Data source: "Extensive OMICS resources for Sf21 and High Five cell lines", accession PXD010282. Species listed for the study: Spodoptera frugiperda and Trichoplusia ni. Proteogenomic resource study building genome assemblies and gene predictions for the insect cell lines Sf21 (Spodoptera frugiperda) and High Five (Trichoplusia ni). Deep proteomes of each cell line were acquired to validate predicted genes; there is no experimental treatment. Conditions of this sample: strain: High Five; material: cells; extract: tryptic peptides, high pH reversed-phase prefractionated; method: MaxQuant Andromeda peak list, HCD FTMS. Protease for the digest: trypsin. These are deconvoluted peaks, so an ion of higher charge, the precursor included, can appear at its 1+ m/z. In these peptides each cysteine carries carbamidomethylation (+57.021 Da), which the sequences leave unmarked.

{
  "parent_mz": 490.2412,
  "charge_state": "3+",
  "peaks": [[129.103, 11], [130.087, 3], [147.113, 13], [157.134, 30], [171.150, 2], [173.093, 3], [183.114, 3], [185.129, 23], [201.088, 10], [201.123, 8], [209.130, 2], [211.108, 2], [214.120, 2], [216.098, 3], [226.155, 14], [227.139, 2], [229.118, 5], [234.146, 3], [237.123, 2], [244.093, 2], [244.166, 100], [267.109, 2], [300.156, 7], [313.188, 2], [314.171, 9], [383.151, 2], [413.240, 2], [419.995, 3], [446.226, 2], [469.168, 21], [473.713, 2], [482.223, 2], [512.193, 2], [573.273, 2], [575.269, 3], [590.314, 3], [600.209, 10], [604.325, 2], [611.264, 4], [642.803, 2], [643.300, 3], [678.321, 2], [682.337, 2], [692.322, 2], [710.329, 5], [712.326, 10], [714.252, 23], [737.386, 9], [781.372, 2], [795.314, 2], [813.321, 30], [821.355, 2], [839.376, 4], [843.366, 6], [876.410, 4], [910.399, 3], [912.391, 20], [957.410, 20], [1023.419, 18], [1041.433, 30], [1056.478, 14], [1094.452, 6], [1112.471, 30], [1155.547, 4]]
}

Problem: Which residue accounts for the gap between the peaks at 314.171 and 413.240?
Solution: gap=99.069; residue=valine (V); residue mass=99.068

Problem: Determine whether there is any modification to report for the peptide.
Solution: No modifications to list.

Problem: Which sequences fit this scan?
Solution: LAEVVNMHESDPK 99%

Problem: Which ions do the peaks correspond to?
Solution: y1 = 147.11 | y2 = 244.17 | y4 = 446.23 | y5 = 575.27 | y6 = 712.33 | y7 = 843.37 | y8 = 957.41 | y9 = 1056.48 | y10 = 1155.55 | y11^2 = 642.80 | y12^2 = 678.32 | b2 = 185.13 | b3 = 314.17 | b4 = 413.24 | y1-H2O = 129.10 | y1-NH3 = 130.09 | y2-H2O = 226.16 | y2-NH3 = 227.14 | a2 = 157.13 | internal AE-CO = 173.09 | internal AE = 201.09 | internal EV-CO = 201.12 | internal EV-H2O = 211.11 | internal VN = 214.12 | internal EV = 229.12 | internal HE = 267.11 | internal AEV = 300.16 | internal VVN = 313.19 | internal NMH = 383.15 | internal HESD = 469.17 | internal NMHE = 512.19 | y11^2 13C = 643.30

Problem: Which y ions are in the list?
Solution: y1, y2, y4, y5, y6, y7, y8, y9, y10, y11 and y12.

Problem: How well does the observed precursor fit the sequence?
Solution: Calculated m/z 490.2415 implies an error of -0.7 ppm.

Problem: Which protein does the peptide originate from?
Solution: Protein SCO1 homolog, mitochondrial (LOC113497771, A0A7E5VYT7, Trichoplusia ni), residues 130 to 142.